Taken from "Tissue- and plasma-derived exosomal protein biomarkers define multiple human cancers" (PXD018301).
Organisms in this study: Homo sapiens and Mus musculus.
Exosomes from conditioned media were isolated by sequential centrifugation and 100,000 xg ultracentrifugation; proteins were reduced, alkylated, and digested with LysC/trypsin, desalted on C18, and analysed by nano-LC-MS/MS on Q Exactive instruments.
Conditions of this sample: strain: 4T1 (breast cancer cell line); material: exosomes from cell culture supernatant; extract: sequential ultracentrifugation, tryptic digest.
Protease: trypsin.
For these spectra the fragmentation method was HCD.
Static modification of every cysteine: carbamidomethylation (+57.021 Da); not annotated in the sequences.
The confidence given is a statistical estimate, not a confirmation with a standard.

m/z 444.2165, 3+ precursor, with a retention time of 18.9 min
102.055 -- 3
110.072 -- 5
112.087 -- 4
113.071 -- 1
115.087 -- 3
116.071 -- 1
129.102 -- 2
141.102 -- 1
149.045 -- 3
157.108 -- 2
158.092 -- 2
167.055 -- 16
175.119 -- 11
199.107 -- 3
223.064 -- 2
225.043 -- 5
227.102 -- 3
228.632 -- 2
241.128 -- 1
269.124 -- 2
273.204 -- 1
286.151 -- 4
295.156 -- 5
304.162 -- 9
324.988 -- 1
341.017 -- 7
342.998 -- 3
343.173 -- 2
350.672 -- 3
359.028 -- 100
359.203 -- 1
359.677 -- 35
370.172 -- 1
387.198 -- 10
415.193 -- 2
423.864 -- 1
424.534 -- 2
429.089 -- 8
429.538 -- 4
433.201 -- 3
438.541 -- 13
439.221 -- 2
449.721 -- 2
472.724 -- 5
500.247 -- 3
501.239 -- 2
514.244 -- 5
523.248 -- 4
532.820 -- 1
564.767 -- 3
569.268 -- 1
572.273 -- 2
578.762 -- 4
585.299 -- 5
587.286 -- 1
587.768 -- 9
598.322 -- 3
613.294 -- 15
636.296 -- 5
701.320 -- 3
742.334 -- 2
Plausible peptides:
1. RETPEEREER (confidence 0.99)
Formula: C52H87N19O22; Theoretical neutral mass: 1329.6273 Da; Explained intensity: 46%; Bonds covered: 8 of 9
Marked peaks: 175.12 = y1; 304.16 = y2; 433.20 = y3; 295.16 = y4++; 359.68 = y5++; 472.72 = y7++; 523.25 = y8++; 587.77 = y9++; 286.15 = b2; 387.20 = b3; 613.29 = b5; 742.33 = b6; 449.72 = b7++; 514.24 = b8++; 578.76 = b9++; 157.11 = y1-H2O; 158.09 = y1-NH3; 415.19 = y3-H2O; 572.27 = y4-NH3; 701.32 = y5-NH3; 350.67 = y5-H2O++; 269.12 = b2-NH3; 370.17 = b3-NH3; 359.20 = a3; 585.30 = a5; 438.54 = parent-NH3+++; 199.11 = internal-TP; 227.10 = internal-PE; 102.06 = immonium E; 112.09 = immonium R-NH3